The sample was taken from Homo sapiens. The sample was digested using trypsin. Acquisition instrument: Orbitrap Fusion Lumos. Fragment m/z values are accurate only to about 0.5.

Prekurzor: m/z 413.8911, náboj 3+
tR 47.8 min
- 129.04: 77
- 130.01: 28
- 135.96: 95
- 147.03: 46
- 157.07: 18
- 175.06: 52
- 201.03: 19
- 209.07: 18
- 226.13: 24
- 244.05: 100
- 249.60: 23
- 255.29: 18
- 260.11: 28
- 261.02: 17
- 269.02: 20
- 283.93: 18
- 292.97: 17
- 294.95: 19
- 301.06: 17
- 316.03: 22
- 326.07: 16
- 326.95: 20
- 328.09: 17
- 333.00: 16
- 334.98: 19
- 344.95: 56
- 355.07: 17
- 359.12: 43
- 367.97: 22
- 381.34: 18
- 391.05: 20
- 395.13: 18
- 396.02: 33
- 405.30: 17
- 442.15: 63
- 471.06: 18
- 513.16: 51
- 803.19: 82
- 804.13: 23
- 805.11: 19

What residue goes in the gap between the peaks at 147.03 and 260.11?
Spacing 113.08 -> leucine or isoleucine (L/I), residue mass 113.08.

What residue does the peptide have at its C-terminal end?
Lysine (K)

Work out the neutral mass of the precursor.
1238.651 Da, the result of (m/z minus 1.00728) times 3.

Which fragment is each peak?
147.03 y1, 260.11 y2, 442.15 y8++, 471.06 b4, 129.04 y1-H2O, 405.30 y3-H2O, 201.03 a2, 135.96 Imm-Y

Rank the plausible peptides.
- IDKNSTASYLK | 0.98

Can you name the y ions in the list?
y1, y2 and y8.

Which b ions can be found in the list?
b4.